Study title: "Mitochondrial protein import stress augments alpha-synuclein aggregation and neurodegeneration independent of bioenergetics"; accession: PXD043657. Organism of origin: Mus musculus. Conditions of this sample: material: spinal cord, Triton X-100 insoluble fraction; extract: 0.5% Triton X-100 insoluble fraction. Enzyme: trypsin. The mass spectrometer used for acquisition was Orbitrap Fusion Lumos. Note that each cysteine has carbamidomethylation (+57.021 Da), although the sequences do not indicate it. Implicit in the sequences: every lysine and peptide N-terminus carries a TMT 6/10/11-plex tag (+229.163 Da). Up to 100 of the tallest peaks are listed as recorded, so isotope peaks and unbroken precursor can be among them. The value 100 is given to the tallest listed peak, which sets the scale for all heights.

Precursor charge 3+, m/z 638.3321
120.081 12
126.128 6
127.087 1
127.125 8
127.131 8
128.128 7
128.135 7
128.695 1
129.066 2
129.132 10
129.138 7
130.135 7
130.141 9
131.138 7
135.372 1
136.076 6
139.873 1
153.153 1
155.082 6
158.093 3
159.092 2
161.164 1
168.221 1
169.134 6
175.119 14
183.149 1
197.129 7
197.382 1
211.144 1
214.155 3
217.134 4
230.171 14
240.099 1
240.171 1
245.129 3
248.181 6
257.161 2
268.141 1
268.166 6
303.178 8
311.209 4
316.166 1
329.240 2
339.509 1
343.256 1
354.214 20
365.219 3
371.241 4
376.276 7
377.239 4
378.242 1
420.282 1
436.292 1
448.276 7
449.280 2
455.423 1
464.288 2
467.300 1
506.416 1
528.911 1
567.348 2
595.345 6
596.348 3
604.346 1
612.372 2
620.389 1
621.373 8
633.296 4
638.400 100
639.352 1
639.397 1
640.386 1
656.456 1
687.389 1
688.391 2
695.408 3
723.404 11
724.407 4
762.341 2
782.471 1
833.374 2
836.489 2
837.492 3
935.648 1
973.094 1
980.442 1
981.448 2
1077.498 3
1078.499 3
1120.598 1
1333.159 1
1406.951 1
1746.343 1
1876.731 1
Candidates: {"FAFQLPFAEGASDGAR": 0.99}
Mods: only the fixed ones; Formula: C85[13C]4H130N21[15N]O25; Calculated monoisotopic mass: 1911.9682 Da; Mass error: +3.3 ppm; Intensity explained: 43%; Cleavages seen: 11 of 15; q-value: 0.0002; From protein: Protein phosphatase 1 regulatory subunit 3F (Ppp1r3f, Q9JIG4); Location: 242-257; Observed mass: 1911.974 Da; Residues the ladder does not order: G10-D13, G14-A15
Marked peaks: [(230.17, "cleaved tag"), (175.12, "y1"), (120.08, "imm F"), (723.40, "b4"), (129.13, "reporter"), (130.14, "reporter"), (303.18, "y3"), (127.13, "reporter"), (127.13, "reporter"), (448.28, "b2"), (129.14, "reporter"), (131.14, "reporter"), (130.14, "reporter"), (128.14, "reporter"), (128.13, "reporter"), (126.13, "reporter"), (595.35, "b3"), (724.41, "b4 M+1"), (377.24, "b1"), (633.30, "y7"), (695.41, "a4"), (1078.50, "y11 M+1"), (1077.50, "y11"), (596.35, "b3 M+1"), (158.09, "y1-NH3"), (833.37, "y9"), (449.28, "b2 M+1"), (567.35, "a3"), (762.34, "y8"), (836.49, "b5"), (981.45, "y10 M+1"), (316.17, "internal PFA"), (980.44, "y10"), (378.24, "b1 M+1"), (420.28, "a2")]